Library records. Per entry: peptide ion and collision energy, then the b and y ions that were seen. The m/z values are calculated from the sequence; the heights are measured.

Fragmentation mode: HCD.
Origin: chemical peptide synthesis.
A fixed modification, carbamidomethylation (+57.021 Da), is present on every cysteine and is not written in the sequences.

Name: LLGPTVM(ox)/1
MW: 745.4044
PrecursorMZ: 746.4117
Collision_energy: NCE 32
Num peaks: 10
166.053 290 y1
227.175 50 b2
265.122 679 y2
284.197 50 b3
366.169 70 y3
463.222 879 y4
482.297 70 b5
520.244 999 y5
581.366 140 b6
633.328 100 y6

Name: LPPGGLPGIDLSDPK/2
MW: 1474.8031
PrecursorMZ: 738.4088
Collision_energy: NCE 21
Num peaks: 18
211.144 420 b2
244.166 420 y2
308.197 20 b3
365.218 10 b4
422.240 30 b5
535.324 220 b6
559.309 30 y5
633.340 380 y13++
674.336 20 y6
681.867 999 y14++
802.482 10 b9
917.509 20 b10
941.494 210 y9
1054.578 10 y10
1111.599 20 y11
1168.621 20 y12
1232.652 240 b13
1265.674 519 y13

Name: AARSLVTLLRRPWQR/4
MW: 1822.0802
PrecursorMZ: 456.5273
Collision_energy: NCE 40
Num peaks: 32
143.081 130 b2
175.119 909 y1
193.611 20 b4++
250.153 30 b5++
293.658 40 y4++
299.183 170 b3
303.178 100 y2
337.870 40 y7+++
350.211 40 b7++
371.709 60 y5++
375.565 50 y8+++
386.215 330 b4
406.753 20 b8++
413.267 70 b11+++
442.270 90 y10+++
449.760 20 y6++
479.965 90 y11+++
489.257 140 y3
499.299 999 b5
506.302 70 y7++
508.976 350 y12+++
550.330 140 b14+++
562.844 60 y8++
586.310 450 y4
598.367 320 b6
613.367 110 y9++
619.396 40 b11++
662.902 70 y10++
699.415 110 b7
719.444 30 y11++
762.960 50 y12++
812.499 30 b8

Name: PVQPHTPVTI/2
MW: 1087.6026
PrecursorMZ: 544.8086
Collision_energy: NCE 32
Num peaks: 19
132.102 380 y1
197.128 729 b2
233.150 999 y2
325.187 519 b3
330.677 320 b6++
379.203 140 b7++
422.240 60 b4
428.737 370 b8++
429.271 300 y4
479.261 120 b9++
530.318 120 y5
559.299 200 b5
660.346 589 b6
667.377 140 y6
764.430 210 y7
856.468 480 b8
892.489 90 y8
957.515 160 b9
991.557 110 y9

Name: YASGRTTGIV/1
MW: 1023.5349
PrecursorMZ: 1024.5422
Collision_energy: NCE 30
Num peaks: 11
235.108 130 b2
322.140 80 b3
535.262 999 b5
636.310 290 b6
646.388 80 y6
703.410 120 y7
737.358 180 b7
790.442 150 y8
794.379 220 b8
861.479 70 y9
907.463 949 b9

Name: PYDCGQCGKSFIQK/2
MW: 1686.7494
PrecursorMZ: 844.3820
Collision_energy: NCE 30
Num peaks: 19
147.113 291 y1
261.123 489 b2
275.171 999 y2
376.150 895 b3
388.255 448 y3
535.324 229 y4
536.181 260 b4
622.356 656 y5
656.810 593 y11++
714.324 552 y12++
721.261 406 b6
795.856 759 y13++
967.503 489 y8
1066.408 208 b9
1152.583 395 y10
1300.509 208 b11
1312.614 343 y11
1413.593 416 b12
1427.641 395 y12

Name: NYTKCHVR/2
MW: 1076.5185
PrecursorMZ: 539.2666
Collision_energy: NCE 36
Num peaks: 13
175.119 340 y1
274.187 130 y2
278.114 150 b2
350.190 100 y5++
379.161 50 b3
400.713 240 y6++
411.246 280 y3
482.245 150 y7++
571.277 819 y4
667.287 10 b5
699.372 519 y5
800.420 999 y6
963.483 60 y7

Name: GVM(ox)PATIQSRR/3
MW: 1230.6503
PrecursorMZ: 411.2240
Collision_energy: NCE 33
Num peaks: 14
157.097 210 b2
175.119 180 y1
273.659 20 y4++
304.133 50 b3
330.201 30 y5++
380.725 70 y6++
416.243 120 y7++
418.252 10 y3
464.770 999 y8++
538.287 160 y9++
546.311 30 y4
659.395 10 y5
760.442 30 y6
831.480 20 y7

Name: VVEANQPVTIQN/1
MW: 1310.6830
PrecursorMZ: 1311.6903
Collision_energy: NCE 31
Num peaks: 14
199.144 110 b2
261.119 220 y2
328.187 180 b3
374.203 70 y3
399.224 160 b4
475.251 80 y4
513.267 210 b5
641.325 759 b6
671.372 999 y6
738.378 130 b7
799.431 50 y7
837.446 120 b8
938.494 80 b9
1051.578 60 b10

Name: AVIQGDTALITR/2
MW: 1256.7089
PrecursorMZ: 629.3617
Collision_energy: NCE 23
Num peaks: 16
171.113 187 b2
276.167 125 y2
284.197 219 b3
389.251 94 y3
412.255 94 b4
487.767 219 y9++
502.335 62 y4
544.309 999 y10++
573.372 62 y5
674.420 94 y6
789.446 125 y7
846.468 905 y8
869.473 31 b9
974.527 500 y9
982.557 62 b10
1087.611 187 y10